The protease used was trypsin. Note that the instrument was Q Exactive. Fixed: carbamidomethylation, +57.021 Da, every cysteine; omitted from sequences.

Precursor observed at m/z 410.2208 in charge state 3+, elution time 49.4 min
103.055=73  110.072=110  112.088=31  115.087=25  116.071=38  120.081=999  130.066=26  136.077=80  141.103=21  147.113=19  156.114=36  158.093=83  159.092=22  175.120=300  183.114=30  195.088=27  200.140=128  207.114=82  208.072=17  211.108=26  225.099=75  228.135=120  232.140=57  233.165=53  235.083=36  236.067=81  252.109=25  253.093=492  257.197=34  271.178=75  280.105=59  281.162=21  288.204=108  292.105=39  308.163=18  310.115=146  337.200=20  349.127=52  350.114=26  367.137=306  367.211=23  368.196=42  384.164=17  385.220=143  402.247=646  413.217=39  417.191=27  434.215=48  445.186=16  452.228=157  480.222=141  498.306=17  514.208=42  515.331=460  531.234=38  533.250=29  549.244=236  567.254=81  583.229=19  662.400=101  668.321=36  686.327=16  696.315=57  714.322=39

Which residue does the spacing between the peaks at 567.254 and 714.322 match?
For a gap of 147.068, the match is phenylalanine (F), with residue mass 147.068.

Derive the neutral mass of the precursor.
Subtract 1.00728 from the m/z and multiply the result by 3: 1227.641 Da.

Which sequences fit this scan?
* DHGGISFINLR, 99%

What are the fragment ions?
175.120 -> y1 +R, 288.204 -> y2 +L, 402.247 -> y3 +N, 515.331 -> y4 +I, 662.400 -> y5 +F, 253.093 -> b2 +DH, 310.115 -> b3 +G, 367.137 -> b4 +G, 480.222 -> b5 +I, 567.254 -> b6 +S, 714.322 -> b7 +F, 158.093 -> y1-NH3, 271.178 -> y2-NH3, 385.220 -> y3-NH3, 498.306 -> y4-NH3, 235.083 -> b2-H2O, 292.105 -> b3-H2O, 349.127 -> b4-H2O, 549.244 -> b6-H2O, 696.315 -> b7-H2O, 225.099 -> a2, 452.228 -> a5, 686.327 -> a7, 195.088 -> int(HG), 200.140 -> int(IN-CO), 228.135 -> int(IN), 252.109 -> int(HGG), 110.072 -> Imm-H, 112.088 -> Imm-R-NH3, 120.081 -> Imm-F

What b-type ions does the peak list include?
b2, b3, b4, b5, b6 and b7.

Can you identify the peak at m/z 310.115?
It is b3 at m/z 310.115: the first 3 residues (DHG), charge 1+.

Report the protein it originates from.
Aspartate--tRNA(Asp/Asn) ligase (aspS, A0AA87TEY6, Treponema medium), residues 33 to 43.